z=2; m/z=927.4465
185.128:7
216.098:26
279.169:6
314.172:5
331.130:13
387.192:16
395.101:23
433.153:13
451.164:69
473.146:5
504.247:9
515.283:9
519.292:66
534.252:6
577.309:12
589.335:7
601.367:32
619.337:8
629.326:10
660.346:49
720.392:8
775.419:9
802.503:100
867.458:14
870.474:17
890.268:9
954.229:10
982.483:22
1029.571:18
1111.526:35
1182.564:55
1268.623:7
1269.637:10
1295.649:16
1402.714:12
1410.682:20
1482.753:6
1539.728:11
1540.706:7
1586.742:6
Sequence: SQVEDLAEDFTTNTGVK 0.99
Calculated monoisotopic mass: 1852.8691 Da | Precursor error: +5.1 ppm | Share of listed intensity explained: 28% | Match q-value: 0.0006
Annotation: y6 (619.337), y7 (720.392), y8 (867.458), y9 (982.483), y10 (1111.526), y11 (1182.564), y12 (1295.649), y13 (1410.682), y14 (1539.728), b2 (216.098), internal-LAE (314.172)

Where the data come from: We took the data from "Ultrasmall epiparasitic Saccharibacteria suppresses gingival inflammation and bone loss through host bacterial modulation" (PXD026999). Sampled organism(s): Schaalia odontolytica. enzyme=trypsin. Data were collected on Orbitrap Fusion.